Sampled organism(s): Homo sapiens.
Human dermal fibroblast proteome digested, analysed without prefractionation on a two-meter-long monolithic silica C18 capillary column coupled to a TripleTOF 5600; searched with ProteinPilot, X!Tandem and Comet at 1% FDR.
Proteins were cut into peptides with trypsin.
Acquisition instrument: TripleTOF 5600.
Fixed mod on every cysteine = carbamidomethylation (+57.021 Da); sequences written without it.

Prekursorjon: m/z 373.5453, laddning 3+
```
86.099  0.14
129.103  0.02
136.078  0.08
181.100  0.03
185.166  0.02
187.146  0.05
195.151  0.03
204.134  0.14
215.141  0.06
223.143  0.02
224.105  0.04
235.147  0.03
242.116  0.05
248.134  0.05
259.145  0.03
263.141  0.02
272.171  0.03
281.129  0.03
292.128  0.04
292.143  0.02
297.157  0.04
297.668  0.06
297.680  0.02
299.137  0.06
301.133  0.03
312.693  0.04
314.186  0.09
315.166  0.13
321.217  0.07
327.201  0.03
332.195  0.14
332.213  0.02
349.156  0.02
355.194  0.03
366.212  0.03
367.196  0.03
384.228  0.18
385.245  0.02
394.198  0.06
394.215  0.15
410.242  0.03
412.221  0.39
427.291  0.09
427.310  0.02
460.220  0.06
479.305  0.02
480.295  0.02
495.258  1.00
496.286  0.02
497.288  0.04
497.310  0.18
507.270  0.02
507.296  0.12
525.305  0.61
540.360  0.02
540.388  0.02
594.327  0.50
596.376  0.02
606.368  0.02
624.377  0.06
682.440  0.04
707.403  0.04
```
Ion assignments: y2 = 204.134; y3 = 332.195; y4 = 495.258; y4++ = 248.134; y5 = 594.327; y5++ = 297.668; b3 = 242.116; b4 = 299.137; b5 = 412.221; b6 = 525.305; b7 = 624.377; y1-H2O = 129.103; y3-H2O = 314.186; y3-NH3 = 315.166; b3-H2O = 224.105; b4-H2O = 281.129; b5-H2O = 394.215; b6-H2O = 507.296; b7-H2O = 606.368; a5 = 384.228; a6 = 497.310; a7 = 596.376; int. VY-CO = 235.147; int. VY = 263.141; immonium L/I = 86.099; immonium Y = 136.078
Candidate: GPSGLLVYQGK
Probability correct: 0.99
Modified residues: none
Elemental formula: C51H83N13O15
Calculated monoisotopic mass: 1117.6132 Da
Matched intensity: 78%
Protein: NADH-cytochrome b5 reductase 3 (CYB5R3, P00387)
Taxon: Homo sapiens
Stretches of unproven order: G1-S3, G10-K11